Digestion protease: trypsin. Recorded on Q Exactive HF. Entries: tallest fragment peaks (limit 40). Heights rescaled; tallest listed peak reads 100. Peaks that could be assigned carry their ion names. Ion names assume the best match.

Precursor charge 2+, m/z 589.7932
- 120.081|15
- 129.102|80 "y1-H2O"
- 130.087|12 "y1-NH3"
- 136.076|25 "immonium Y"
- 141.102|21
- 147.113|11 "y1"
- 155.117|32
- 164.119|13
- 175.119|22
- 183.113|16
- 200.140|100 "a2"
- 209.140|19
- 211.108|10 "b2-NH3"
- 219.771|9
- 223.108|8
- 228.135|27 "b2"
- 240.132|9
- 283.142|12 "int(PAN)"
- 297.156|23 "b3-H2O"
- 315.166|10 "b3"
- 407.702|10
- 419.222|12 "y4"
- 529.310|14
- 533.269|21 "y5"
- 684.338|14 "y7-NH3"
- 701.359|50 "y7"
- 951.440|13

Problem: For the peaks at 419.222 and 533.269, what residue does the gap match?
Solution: The separation is 114.047, consistent with asparagine (N) at residue mass 114.043.

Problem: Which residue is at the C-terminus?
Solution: Lysine, symbol K.

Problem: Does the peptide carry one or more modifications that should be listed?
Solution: None.

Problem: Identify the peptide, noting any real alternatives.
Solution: NISYPANGSQK (confidence 99%)

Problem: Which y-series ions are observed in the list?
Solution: y1, y4, y5 and y7.

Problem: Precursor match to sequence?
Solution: Calculated m/z: 589.7937; error: -0.8 ppm.

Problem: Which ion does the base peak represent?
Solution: The ion observed at m/z 200.140 is a2. It represents the first 2 residues (NI), charge 1+, minus CO.

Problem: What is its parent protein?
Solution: 40S ribosomal protein S6 (An04g05850, A0A254TUX1, Aspergillus niger), residues 4 to 14; the same sequence is also encoded elsewhere (other genes: 4).